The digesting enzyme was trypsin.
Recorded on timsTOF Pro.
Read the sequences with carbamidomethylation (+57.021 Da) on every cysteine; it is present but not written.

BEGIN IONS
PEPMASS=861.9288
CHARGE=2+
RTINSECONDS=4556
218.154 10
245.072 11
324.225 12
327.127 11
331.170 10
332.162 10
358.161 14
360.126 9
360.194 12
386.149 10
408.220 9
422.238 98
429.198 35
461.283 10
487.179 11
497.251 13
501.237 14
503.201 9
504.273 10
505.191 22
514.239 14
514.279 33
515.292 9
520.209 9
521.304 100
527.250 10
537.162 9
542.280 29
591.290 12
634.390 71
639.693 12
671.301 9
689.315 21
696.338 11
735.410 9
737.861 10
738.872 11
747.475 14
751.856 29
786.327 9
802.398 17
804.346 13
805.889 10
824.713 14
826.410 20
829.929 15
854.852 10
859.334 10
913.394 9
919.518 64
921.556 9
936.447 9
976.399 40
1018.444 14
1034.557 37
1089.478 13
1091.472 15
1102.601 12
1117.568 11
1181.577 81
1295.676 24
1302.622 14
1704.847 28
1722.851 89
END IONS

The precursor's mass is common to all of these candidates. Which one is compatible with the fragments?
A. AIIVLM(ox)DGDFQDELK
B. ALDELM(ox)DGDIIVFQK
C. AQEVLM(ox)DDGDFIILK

B.

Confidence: 0.99
Annotated peaks: y3 at 422.238; y4 at 521.304; y5 at 634.390; y6 at 747.475; y8 at 919.518; y9 at 1034.557; y10 at 1181.577; y10^2 at 591.290; y14^2 at 826.410; b4 at 429.198; b5 at 542.280; b6 at 689.315; b7 at 804.346; b9 at 976.399; b10 at 1089.478; y4-NH3 at 504.273; b6-H2O at 671.301; b7-H2O at 786.327; prec-CH4SO^2 at 829.929; prec at 1722.851; int LDE at 358.161